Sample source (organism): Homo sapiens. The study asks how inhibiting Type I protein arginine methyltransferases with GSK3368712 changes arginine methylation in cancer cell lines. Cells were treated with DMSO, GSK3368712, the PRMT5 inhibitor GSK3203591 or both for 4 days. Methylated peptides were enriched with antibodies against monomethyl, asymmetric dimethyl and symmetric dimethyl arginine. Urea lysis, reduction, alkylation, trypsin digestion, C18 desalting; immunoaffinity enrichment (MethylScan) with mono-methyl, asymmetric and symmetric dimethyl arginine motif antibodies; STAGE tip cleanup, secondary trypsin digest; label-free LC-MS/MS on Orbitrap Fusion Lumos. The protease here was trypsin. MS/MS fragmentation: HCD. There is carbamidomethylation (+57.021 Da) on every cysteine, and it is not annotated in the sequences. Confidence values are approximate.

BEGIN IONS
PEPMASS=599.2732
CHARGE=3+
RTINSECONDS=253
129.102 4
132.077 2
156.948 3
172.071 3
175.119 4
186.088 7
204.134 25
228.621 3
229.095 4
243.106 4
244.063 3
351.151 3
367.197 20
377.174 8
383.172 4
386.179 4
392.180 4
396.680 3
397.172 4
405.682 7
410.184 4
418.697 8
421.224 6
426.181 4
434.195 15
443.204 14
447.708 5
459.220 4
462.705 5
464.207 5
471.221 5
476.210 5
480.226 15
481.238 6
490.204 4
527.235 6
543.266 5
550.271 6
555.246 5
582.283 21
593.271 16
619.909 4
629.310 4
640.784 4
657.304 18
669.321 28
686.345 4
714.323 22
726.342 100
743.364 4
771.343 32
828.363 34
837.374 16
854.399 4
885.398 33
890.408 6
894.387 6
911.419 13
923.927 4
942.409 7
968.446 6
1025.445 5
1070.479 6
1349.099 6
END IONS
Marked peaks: y2 +GK at 204.134 | y3 +Y at 367.197 | y4 +N at 481.238 | y5 +T at 582.283 | y6 +S at 669.321 | y7 +G at 726.342 | y8 +Q at 854.399 | y9 +G at 911.419 | y10 +G at 968.446 | y11 +G at 1025.445 | b2 +GN at 172.071 | b6 at 543.266 | b8 +GG at 657.304 | b9 +G at 714.323 | b10 +G at 771.343 | b10(2+) at 386.179 | b11 +G at 828.363 | b12 +G at 885.398 | b12(2+) at 443.204 | b13 +G at 942.409 | b14 +Q at 1070.479 | y1-H2O at 129.102 | y4-NH3 at 464.207 | y8-NH3 at 837.374 | y8-H2O(2+) at 418.697 | y9-NH3 at 894.387 | y9-NH3(2+) at 447.708 | y10-NH3(2+) at 476.210 | b10-H2O(2+) at 377.174 | b11-H2O(2+) at 405.682 | b12-H2O(2+) at 434.195 | b13-H2O(2+) at 462.705 | b14-NH3(2+) at 527.235 | b15-H2O(2+) at 555.246 | a8 at 629.310 | precursor-H2O(3+) at 593.271 | int. GQ at 186.088 | int. GGGG at 229.095 | int. GGQ at 243.106
Possible peptides: {"GNR(+14.02)GSGGGGGGGGQGSTNYGK": "99%"}
Modifications: methylation on R3; Chemical formula: C69H110N28O29; Theoretical neutral mass: 1794.7993 Da; Precursor error: -0.9 ppm; Intensity explained: 83%; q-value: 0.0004; From protein: Isoform 3 of Heterogeneous nuclear ribonucleoprotein A/B (HNRNPAB, Q99729-3); Location: 251-271; Species: Homo sapiens; Neutral mass: 1794.798 Da; Order not shown by the fragments: G1-N2, R3-G6, G20-K21